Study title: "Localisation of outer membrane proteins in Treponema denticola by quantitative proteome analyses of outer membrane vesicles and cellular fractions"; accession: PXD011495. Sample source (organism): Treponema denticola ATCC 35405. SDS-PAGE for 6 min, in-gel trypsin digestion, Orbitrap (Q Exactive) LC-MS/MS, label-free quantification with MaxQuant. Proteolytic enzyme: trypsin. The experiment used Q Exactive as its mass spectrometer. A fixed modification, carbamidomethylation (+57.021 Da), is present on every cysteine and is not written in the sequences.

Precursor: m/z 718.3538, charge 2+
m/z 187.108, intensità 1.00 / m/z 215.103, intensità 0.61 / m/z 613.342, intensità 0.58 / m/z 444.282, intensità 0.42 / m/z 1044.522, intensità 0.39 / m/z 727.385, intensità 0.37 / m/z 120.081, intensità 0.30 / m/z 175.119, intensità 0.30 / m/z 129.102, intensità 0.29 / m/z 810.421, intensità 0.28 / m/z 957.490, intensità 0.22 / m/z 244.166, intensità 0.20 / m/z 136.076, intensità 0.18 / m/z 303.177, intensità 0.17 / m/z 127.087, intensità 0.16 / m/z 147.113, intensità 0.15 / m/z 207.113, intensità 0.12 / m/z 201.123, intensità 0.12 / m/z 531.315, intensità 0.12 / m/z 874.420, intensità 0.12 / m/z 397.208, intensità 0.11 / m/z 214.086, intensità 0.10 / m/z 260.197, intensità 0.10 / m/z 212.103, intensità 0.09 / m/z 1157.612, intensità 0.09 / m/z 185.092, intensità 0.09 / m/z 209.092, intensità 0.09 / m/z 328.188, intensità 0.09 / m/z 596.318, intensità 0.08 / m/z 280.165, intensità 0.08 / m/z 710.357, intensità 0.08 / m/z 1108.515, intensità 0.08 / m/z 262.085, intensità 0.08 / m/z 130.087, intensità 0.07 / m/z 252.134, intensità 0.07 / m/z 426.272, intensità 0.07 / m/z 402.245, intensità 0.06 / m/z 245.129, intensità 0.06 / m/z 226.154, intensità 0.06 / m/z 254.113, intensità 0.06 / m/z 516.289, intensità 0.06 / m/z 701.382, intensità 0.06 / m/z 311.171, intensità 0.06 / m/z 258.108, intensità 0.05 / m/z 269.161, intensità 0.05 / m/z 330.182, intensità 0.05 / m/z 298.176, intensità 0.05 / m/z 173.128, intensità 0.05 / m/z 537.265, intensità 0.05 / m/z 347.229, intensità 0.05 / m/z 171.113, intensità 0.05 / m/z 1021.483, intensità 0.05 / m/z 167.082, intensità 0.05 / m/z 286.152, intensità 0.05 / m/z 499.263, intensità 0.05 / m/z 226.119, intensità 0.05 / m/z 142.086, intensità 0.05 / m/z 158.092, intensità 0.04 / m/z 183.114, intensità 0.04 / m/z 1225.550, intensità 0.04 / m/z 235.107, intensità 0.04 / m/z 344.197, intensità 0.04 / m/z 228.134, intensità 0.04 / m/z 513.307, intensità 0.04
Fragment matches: y1 +R 175.12, y2 +Q 303.18, y3 +V 402.25, y4 +N 516.29, y5 +P 613.34, y6 +N 727.39, y7 +M[Oxidation] 874.42, y8 +F 1021.48, y9 +S 1108.52, b2 +DV 215.10, b3 +L 328.19, y1-NH3 158.09, y2-NH3 286.15, y4-NH3 499.26, y5-NH3 596.32, y6-NH3 710.36, y7-CH4SO 810.42, y8-CH4SO 957.49, y9-CH4SO 1044.52, y10-CH4SO 1157.61, b4-H2O 397.21, a2 187.11, int. LS-CO 173.13, int. LS-H2O 183.11, int. LS 201.12, int. SF-CO 207.11, int. NP 212.10, int. VQ 228.13, int. SF 235.11, int. M[Oxidation]N 262.09, int. PNV 311.17, F immonium 120.08
Best hit: DVLSFM[Oxidation]NPNVQR (prob. 99%)
Modifications: oxidation on M6; Elemental formula: C61H98N18O20S; Calculated mass: 1434.6925 Da; Mass error: +0.3 ppm; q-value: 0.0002; Residues the ladder does not order: D1-V2